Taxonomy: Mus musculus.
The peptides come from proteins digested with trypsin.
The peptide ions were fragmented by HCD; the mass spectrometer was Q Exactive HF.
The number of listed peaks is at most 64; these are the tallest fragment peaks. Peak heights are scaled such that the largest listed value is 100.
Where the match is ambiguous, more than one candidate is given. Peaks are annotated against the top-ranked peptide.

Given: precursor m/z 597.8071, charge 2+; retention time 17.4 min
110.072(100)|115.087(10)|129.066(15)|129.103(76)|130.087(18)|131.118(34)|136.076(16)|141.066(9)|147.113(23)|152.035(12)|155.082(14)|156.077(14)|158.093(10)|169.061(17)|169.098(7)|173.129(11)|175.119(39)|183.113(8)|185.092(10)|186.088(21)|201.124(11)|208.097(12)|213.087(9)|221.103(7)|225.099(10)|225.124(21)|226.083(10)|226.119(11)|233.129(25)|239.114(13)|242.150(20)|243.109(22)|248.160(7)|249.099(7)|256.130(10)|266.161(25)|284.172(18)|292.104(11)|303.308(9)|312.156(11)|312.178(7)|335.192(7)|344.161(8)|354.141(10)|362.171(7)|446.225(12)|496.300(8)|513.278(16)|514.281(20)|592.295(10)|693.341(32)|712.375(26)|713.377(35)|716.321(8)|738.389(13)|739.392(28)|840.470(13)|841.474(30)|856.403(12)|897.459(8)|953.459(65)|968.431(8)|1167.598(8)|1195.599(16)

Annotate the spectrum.
y1 +K (147.113), y2 +T (248.160), y3 +S (335.192), y5 +EQ (592.295), y6 +T (693.341), y7 +Y (856.403), y8 +P (953.459), b2 +IQ (242.150), y1-18 (129.103), y1-17 (130.087), y4-17 (446.225), b2-17 (225.124), internal-PYT-18 (344.161), internal-PYT (362.171), immonium Y (136.076)

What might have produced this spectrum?
IQPYTEQSTK [0.99]

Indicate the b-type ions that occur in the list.
b2.

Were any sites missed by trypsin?
No, none.

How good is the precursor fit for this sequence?
m/z (calc) = 597.8037; error = +5.7 ppm.